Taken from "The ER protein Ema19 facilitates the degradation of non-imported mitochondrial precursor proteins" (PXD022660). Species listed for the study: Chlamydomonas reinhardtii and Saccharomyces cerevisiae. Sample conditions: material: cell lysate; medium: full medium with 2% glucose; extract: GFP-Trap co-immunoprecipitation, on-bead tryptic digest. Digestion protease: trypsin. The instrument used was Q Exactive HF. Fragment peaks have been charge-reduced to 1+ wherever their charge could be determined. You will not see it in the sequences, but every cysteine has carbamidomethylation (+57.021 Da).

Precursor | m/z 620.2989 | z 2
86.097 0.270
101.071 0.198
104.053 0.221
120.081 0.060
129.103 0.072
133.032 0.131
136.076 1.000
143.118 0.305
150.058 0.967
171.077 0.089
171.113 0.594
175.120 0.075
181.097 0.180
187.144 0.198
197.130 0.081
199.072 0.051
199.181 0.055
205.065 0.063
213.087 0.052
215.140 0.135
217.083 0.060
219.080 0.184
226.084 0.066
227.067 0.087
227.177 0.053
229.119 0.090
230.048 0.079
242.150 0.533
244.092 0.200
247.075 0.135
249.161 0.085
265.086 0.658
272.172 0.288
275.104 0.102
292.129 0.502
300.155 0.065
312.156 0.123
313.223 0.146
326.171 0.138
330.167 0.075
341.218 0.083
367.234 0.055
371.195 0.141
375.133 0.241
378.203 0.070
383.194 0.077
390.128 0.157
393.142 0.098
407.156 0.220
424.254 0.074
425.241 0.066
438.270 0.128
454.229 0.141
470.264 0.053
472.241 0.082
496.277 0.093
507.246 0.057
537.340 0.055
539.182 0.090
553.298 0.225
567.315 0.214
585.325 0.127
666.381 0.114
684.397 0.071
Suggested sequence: VAAVETLYQDM - 99%
Elemental formula: C54H86N12O19S
Cleavages seen: 8 of 10
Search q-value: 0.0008
From protein: Large ribosomal subunit protein eL20A (RPL20A, P0CX23)
Location: 100-110
Ion assignments: 150.058 y1 | 265.086 y2 | 393.142 y3 | 171.113 b2 | 242.150 b3 | 341.218 b4 | 470.264 b5 | 684.397 b7 | 247.075 y2-H2O | 375.133 y3-H2O | 539.182 y4-NH3 | 553.298 b6-H2O | 666.381 b7-H2O | 143.118 a2 | 313.223 a4 | 187.144 internal TL-CO | 197.130 internal TL-H2O | 215.140 internal TL | 229.119 internal VE | 244.092 internal QD | 292.129 internal YQ | 300.155 internal AVE | 312.156 internal VET-H2O | 330.167 internal VET | 371.195 internal AAVE | 378.203 internal TLY | 407.156 internal YQD | 507.246 internal ETLY | 86.097 imm. L/I | 101.071 imm. Q | 104.053 imm. M | 136.076 imm. Y